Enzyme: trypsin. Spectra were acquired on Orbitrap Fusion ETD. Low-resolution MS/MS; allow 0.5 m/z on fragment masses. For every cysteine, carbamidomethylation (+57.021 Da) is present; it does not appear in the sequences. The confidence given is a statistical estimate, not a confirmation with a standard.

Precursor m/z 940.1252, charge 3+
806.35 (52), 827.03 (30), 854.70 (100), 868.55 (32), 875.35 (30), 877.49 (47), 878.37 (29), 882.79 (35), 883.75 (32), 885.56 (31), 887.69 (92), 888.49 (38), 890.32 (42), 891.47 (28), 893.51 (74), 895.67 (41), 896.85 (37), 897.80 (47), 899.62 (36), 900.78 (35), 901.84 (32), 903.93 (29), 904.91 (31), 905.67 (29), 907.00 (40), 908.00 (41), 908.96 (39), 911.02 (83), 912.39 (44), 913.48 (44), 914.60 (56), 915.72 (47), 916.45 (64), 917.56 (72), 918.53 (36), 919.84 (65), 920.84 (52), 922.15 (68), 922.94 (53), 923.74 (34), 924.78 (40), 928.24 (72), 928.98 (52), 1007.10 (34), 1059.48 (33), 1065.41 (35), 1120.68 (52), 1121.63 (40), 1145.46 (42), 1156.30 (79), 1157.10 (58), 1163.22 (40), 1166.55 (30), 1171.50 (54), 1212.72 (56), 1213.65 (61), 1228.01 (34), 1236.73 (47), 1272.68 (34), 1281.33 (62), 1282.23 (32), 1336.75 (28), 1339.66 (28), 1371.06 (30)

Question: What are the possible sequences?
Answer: {"EKHLAAENRLTEMETMQSQLMAEK": "near certain"}

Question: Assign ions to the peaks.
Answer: 806.35 y_7; 827.03 b_14^2; 875.35 b_8-H2O; 877.49 b_15^2; 885.56 y_15^2; 893.51 b_8; 1007.10 b_17^2; 1065.41 y_9; 1120.68 y_19^2; 1156.30 y_20^2; 1166.55 y_10; 1212.72 y_21^2; 1236.73 b_21^2; 1281.33 y_22^2; 1336.75 b_23^2

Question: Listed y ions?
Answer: y7, y9, y10, y15, y19, y20, y21 and y22.

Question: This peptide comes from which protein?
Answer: Myosin-9 (Myh9, Q8VDD5), residues 859 to 882.

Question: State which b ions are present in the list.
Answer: b8, b14, b15, b17, b21 and b23.